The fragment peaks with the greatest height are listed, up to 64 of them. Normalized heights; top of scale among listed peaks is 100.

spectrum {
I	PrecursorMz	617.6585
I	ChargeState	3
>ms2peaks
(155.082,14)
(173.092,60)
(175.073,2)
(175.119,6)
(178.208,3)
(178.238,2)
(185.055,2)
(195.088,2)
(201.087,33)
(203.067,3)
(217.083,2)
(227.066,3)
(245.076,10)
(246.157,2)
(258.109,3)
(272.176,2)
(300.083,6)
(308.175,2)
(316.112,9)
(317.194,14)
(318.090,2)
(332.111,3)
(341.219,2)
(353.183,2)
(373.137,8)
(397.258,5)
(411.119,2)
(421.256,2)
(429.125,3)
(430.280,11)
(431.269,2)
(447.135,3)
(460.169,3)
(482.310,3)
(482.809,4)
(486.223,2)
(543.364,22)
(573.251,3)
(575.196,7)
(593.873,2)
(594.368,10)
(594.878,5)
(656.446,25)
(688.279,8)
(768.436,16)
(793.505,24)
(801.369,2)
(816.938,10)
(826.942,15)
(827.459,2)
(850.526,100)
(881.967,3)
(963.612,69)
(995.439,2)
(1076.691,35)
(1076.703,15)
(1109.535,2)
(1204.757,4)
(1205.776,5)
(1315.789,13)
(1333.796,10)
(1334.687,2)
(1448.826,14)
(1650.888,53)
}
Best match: AEDSDEQLLGHLLIAAR (99%)
Modified residues: none | Precursor error: +0.2 ppm | Share of listed intensity explained: 84% | Source protein: Histidine triad nucleotide-binding protein 1-like (LOC113504097, A0A7E5WNT6) | Protein positions: 67-83 | Neutral mass: 1849.954 Da | Order not shown by the fragments: A1-E2
Assignments: 175.119 is y1; 246.157 is y2; 317.194 is y3; 430.280 is y4; 543.364 is y5; 656.446 is y6; 793.505 is y7; 397.258 is y7(2+); 850.526 is y8; 963.612 is y9; 482.310 is y9(2+); 1076.691 is y10; 1204.757 is y11; 1333.796 is y12; 1448.826 is y13; 768.436 is y14(2+); 1650.888 is y15; 201.087 is b2; 316.112 is b3; 594.368 is y11-NH3(2+); 1315.789 is y12-H2O; 816.938 is y15-H2O(2+); 173.092 is a2; 175.073 is DS-CO internal; 185.055 is DS-H2O internal; 195.088 is GH internal; 203.067 is DS internal; 217.083 is ED-CO internal; 227.066 is ED-H2O internal; 245.076 is ED internal; 258.109 is EQ internal; 308.175 is LGH internal; 332.111 is EDS internal; 373.137 is DEQ internal; 421.256 is LLGH internal; 447.135 is EDSD internal; 460.169 is SDEQ internal; 486.223 is DEQL internal

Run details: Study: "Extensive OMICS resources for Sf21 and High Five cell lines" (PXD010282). Species listed for the study: Spodoptera frugiperda and Trichoplusia ni. Sample details: strain: High Five; material: cells; extract: tryptic peptides, high pH reversed-phase prefractionated; method: MaxQuant Andromeda peak list, HCD FTMS. The peptides come from proteins digested with trypsin. Processing: isotope clusters collapsed and converted to charge 1; other peaks left as measured.